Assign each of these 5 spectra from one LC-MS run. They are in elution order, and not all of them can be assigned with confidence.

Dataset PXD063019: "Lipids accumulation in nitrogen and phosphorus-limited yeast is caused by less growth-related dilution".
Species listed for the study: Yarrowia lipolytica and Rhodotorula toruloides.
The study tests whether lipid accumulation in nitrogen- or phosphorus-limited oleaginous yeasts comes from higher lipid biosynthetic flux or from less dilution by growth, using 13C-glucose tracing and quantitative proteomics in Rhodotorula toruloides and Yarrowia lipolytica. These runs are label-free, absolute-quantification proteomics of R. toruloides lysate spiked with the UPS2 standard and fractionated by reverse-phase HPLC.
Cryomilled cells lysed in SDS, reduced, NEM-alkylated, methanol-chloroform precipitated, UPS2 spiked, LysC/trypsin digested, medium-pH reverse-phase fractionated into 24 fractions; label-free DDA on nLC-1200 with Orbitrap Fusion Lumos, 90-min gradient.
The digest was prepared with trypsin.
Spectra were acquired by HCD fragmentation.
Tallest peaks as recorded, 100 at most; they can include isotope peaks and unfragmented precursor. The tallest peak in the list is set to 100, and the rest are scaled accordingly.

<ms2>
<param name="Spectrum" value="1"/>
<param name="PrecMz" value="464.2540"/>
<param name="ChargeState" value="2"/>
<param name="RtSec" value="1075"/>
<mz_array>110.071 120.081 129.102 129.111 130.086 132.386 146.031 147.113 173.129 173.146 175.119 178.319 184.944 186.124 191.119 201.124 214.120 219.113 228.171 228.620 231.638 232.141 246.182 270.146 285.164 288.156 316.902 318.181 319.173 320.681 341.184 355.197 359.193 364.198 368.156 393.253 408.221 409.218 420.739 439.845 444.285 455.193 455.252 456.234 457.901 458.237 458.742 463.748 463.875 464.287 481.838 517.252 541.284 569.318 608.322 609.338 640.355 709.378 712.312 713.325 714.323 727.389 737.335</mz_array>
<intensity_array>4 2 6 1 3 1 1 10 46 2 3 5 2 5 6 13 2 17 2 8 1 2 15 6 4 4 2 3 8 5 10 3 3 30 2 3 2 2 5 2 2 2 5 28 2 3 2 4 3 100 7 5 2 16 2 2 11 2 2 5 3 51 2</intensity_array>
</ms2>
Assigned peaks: y1 +K at 147.11 | y4 +REH at 569.32 | y4++ at 285.16 | y5 +A at 640.36 | y5++ at 320.68 | y6 +S at 727.39 | y6++ at 364.20 | y7++ +I at 420.74 | b2 +SI at 201.12 | b3 +S at 288.16 | b4 +A at 359.19 | y1-H2O at 129.10 | y1-NH3 at 130.09 | y6-H2O at 709.38 | y6-H2O++ at 355.20 | b3-H2O at 270.15 | b4-H2O at 341.18 | a2 at 173.13 | parent-H2O++ at 455.25 | imm H at 110.07
Best hit: SISAREHK (prob. 0.75)

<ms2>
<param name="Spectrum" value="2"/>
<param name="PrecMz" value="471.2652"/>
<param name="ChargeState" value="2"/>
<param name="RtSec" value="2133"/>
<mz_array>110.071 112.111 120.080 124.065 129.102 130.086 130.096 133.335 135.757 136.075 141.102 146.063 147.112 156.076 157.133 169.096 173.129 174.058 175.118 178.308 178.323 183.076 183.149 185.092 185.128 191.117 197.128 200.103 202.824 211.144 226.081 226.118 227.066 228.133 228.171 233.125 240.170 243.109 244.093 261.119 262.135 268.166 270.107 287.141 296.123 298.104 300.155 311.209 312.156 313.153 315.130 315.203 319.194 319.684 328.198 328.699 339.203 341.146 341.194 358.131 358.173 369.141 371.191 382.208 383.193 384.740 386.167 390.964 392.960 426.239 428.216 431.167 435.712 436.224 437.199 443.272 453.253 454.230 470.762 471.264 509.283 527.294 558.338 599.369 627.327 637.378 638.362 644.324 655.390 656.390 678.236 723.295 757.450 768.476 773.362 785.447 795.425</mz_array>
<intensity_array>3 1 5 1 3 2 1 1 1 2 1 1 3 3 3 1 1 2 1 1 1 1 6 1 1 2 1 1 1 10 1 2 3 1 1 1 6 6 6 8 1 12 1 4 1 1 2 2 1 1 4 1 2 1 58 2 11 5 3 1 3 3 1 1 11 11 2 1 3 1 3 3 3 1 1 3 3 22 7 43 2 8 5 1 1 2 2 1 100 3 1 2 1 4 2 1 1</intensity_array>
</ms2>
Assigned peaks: y1 +K at 147.11 | y3 +PA at 315.20 | y5 +SR at 558.34 | y6 +P at 655.39 | y6++ at 328.20 | y7 +I at 768.48 | y7++ at 384.74 | b1 +(ac)-M at 174.06 | b2 +I at 287.14 | b5 +PSR at 627.33 | b7 +PA at 795.43 | y1-H2O at 129.10 | y1-NH3 at 130.09 | y6-H2O at 637.38 | y6-NH3 at 638.36 | y6-H2O++ at 319.19 | y6-NH3++ at 319.68 | a1 at 146.06 | parent++ at 471.26 | int(PA-CO) at 141.10 | int(PA) at 169.10 | int(IP-CO) at 183.15 | int(PS) at 185.09 | int(IP) at 211.14 | int(PSR) at 341.19 | int(PSRPA) at 509.28 | y6++ M+1 at 328.70 | y6 M+1 at 656.39
Best hit: (ac)-MIPSRPAK (prob. 0.80)

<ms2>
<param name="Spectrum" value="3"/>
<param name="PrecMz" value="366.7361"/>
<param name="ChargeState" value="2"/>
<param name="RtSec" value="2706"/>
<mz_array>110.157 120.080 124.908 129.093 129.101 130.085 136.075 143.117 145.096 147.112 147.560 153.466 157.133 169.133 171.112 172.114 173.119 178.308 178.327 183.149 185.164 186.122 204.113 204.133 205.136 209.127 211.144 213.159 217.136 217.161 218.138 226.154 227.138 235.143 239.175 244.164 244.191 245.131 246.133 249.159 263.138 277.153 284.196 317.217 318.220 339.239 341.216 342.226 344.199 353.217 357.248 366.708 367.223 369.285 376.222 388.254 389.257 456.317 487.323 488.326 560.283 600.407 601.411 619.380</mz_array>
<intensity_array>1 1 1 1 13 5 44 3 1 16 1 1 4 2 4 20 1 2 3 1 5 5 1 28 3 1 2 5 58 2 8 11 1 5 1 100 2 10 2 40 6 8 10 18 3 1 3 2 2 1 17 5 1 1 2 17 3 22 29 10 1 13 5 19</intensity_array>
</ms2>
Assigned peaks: no assignments
Best hit: unknown

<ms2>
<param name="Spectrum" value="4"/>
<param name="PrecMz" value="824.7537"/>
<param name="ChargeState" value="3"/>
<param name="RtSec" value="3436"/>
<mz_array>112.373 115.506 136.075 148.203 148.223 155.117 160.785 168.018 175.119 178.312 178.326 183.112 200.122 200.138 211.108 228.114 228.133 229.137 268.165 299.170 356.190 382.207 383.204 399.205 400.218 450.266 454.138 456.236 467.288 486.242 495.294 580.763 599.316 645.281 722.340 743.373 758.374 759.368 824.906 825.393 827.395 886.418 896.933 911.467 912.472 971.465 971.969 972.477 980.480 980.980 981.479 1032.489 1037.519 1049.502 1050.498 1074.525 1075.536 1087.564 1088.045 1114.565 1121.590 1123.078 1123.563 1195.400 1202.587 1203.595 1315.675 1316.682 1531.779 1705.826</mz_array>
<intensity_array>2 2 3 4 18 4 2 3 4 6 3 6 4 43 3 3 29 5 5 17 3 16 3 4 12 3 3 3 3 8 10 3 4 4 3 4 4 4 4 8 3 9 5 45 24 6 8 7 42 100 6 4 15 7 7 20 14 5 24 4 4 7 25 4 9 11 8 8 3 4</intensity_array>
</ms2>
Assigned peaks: no assignments
Best hit: no peptide assigned

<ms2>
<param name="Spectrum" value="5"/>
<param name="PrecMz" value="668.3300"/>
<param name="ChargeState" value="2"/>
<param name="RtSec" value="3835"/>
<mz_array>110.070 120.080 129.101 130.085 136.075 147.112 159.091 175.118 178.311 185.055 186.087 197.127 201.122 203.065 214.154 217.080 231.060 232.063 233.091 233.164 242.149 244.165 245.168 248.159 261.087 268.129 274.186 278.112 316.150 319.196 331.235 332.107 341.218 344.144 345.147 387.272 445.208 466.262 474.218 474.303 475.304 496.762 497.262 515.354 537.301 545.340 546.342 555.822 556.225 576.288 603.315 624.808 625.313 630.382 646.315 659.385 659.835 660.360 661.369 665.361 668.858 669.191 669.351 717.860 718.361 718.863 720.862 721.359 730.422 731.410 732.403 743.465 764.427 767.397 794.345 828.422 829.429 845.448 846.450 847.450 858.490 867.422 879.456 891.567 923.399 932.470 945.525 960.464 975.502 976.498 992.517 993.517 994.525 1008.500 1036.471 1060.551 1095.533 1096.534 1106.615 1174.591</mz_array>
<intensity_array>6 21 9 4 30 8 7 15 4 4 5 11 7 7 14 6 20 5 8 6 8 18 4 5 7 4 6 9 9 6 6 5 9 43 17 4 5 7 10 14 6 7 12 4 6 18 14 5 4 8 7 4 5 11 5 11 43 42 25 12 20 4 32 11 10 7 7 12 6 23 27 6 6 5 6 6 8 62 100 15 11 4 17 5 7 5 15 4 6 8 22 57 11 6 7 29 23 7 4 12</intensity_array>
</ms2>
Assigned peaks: no assignments
Best hit: unidentified